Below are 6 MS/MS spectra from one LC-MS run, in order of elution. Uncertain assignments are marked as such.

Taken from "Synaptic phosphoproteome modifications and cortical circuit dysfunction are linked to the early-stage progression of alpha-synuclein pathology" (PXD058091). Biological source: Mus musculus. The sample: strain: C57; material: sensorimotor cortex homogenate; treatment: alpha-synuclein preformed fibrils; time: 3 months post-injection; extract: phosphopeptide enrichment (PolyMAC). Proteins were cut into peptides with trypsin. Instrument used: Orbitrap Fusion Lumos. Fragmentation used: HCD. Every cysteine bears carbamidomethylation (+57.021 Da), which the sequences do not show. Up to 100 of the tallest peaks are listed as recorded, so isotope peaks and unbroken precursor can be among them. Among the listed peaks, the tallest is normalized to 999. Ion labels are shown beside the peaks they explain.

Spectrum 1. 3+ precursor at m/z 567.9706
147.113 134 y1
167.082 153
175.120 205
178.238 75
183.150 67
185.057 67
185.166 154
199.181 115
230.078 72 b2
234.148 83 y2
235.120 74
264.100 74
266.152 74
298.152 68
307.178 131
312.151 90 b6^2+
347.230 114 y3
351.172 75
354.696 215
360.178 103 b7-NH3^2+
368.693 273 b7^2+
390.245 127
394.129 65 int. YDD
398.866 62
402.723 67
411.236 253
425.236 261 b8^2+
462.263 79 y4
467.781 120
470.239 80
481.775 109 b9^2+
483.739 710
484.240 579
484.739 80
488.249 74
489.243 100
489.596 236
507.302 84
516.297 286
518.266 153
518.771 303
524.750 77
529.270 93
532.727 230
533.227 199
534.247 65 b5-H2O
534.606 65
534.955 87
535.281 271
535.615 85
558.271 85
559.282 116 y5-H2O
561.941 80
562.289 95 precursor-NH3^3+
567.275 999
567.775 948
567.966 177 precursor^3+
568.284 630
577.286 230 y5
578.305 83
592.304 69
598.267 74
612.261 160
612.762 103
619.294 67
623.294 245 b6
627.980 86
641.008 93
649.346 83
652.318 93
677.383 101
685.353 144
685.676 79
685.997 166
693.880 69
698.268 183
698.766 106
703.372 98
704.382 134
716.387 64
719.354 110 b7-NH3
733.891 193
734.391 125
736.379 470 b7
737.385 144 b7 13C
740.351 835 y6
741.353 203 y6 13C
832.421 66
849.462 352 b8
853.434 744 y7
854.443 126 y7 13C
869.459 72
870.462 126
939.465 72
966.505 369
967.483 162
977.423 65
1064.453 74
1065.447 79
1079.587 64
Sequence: DNGKHALIIYDDLSK, firm
Molecular formula: C75H120N20O25
Precursor mass error: +9.8 ppm
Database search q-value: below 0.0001
Source protein: ATP synthase F(1) complex subunit alpha, mitochondrial (Atp5f1a, Q03265)

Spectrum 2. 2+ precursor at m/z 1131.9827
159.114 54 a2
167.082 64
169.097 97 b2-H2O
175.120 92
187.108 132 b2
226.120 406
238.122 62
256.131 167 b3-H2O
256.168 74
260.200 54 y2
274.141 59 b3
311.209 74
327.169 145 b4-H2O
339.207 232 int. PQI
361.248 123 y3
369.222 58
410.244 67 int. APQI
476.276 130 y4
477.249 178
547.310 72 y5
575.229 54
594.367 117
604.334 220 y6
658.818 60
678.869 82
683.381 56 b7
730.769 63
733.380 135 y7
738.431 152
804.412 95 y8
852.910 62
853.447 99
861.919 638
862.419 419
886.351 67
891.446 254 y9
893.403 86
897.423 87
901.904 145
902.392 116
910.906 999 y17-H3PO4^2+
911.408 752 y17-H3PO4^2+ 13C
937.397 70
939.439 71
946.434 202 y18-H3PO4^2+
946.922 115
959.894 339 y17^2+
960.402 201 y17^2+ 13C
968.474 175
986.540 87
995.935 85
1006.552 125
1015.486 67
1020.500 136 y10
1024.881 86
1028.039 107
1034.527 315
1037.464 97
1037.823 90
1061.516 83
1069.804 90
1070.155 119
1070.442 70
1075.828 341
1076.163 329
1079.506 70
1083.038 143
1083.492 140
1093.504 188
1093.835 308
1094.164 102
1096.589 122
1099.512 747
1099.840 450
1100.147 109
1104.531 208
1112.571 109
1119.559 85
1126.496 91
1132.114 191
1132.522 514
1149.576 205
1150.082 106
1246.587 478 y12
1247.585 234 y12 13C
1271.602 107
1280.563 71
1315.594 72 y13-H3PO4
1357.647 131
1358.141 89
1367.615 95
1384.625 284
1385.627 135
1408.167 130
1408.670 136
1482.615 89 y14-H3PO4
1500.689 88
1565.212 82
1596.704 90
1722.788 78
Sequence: SVSAPQIS(+79.97)S(+79.97)PEESAEGADTIK, firm
Molecular formula: C87H145N23O43P2
Precursor mass error: +7.4 ppm
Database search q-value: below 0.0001
Source protein: Protein FAM135B (Fam135b, Q9DAI6)

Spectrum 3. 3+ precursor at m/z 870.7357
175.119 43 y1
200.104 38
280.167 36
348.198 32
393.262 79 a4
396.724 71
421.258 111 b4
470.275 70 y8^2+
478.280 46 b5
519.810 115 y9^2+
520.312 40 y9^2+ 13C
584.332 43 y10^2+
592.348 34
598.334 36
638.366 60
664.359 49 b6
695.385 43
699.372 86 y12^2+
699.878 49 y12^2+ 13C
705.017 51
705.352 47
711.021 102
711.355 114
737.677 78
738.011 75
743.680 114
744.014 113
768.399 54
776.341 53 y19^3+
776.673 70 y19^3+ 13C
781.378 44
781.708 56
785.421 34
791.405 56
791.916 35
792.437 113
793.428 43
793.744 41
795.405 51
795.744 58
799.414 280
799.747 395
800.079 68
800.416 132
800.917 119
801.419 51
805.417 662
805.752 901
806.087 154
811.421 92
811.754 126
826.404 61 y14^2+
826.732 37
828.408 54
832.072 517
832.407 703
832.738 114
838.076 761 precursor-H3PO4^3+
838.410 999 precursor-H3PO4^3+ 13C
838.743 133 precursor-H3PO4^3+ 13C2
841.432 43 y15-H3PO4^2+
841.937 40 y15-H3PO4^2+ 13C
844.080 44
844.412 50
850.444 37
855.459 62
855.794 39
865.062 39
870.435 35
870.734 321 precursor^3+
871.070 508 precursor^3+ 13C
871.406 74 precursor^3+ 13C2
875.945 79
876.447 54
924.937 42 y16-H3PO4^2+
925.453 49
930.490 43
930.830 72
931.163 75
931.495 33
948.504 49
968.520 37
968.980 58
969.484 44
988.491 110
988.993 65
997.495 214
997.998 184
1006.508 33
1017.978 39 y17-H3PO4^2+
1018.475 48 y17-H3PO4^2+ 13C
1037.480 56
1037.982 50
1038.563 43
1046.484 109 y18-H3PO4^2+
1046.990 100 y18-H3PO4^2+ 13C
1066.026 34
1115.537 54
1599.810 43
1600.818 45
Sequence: GLLHGWS(+79.97)QSS(+79.97)TEEVPRDVVPTR, fair or GLLHGWS(+79.97)QS(+79.97)STEEVPRDVVPTR, speculative
These differ only in where the modification sits.
Source protein: Sorbin and SH3 domain-containing protein 2 (Sorbs2, Q3UTJ2)

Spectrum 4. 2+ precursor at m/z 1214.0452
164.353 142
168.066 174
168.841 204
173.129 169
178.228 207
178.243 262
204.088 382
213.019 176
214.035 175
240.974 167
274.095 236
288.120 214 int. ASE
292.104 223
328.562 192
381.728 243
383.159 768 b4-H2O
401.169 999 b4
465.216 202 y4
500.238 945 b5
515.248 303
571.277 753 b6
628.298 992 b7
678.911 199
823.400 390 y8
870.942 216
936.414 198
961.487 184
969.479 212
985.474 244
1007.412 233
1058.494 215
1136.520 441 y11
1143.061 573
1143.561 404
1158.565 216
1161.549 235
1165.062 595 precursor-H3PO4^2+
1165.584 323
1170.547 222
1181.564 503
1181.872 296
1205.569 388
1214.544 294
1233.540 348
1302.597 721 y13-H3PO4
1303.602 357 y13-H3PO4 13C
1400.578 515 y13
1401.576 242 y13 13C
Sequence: (+42.01)-AASEVAGLGAGTPS(+79.97)PSESSALCASK, good
Molecular formula: C96H160N27O42PS
Precursor mass error: +3.5 ppm
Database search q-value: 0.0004
Source protein: RING finger protein 214 (Rnf214, Q8BFU3)

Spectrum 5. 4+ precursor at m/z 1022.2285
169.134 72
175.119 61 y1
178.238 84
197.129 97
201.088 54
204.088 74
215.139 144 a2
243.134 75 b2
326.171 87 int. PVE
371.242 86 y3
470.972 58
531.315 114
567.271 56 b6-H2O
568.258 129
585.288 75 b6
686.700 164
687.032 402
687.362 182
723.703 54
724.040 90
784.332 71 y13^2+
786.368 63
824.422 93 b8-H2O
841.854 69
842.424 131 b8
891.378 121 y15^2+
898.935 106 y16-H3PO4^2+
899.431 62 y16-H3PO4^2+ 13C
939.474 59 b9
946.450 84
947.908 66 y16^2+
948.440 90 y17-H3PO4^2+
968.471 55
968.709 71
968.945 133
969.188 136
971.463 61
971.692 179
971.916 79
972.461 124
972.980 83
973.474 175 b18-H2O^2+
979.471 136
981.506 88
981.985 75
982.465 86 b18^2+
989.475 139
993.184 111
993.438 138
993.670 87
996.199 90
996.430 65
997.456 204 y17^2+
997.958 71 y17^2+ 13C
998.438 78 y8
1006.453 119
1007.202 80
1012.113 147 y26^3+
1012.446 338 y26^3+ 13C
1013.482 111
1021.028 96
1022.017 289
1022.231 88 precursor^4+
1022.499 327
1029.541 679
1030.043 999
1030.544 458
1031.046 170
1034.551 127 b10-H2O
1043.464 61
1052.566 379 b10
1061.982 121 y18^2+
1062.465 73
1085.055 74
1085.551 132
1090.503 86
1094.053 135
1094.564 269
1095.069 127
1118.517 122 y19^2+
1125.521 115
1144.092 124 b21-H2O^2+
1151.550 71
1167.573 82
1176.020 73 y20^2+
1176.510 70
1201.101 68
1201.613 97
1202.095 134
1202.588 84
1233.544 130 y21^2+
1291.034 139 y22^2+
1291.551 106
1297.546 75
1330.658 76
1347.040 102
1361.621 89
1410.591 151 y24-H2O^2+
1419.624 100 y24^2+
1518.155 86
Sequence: ELAEAAKEPLPVEQDDDIEVIVDETSDHTEETS(+79.97)PVR, tentative or ELAEAAKEPLPVEQDDDIEVIVDETS(+79.97)DHTEETSPVR, speculative or ELAEAAKEPLPVEQDDDIEVIVDETSDHTEET(+79.97)SPVR, speculative or ELAEAAKEPLPVEQDDDIEVIVDETSDHT(+79.97)EETSPVR, speculative
These differ only in where the modification sits.
Source protein: Autophagy-related protein 16-1 (Atg16l1, Q8C0J2)

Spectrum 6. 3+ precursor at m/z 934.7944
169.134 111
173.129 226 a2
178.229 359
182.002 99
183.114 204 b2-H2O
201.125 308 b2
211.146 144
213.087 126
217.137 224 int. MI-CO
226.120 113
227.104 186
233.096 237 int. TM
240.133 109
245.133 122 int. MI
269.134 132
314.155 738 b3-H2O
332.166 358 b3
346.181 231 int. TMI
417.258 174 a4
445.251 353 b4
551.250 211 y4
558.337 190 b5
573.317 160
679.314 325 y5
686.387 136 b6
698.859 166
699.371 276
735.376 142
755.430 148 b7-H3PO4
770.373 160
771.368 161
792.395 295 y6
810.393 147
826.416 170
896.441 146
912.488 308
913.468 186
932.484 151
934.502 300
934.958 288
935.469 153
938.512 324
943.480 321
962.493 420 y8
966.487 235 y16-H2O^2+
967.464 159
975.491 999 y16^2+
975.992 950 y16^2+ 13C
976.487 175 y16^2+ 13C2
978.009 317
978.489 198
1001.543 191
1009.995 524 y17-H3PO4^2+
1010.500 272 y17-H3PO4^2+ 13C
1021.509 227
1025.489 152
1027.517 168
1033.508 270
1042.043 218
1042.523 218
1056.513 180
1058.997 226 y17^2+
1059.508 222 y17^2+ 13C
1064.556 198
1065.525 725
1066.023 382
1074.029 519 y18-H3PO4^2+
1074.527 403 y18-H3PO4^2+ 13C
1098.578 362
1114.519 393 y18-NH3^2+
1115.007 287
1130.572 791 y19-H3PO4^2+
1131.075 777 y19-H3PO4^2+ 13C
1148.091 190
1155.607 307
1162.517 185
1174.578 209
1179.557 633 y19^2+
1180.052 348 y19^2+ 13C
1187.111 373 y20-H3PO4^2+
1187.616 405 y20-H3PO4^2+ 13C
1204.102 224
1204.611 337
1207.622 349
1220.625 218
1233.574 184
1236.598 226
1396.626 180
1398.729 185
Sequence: VTMILQS(+79.97)PSFREELEGLIQEQM(+15.99)K, fair or VTMILQSPS(+79.97)FREELEGLIQEQM(+15.99)K, speculative
These differ only in where the modification sits.
Source protein: Beta-adducin (Add2, Q9QYB8)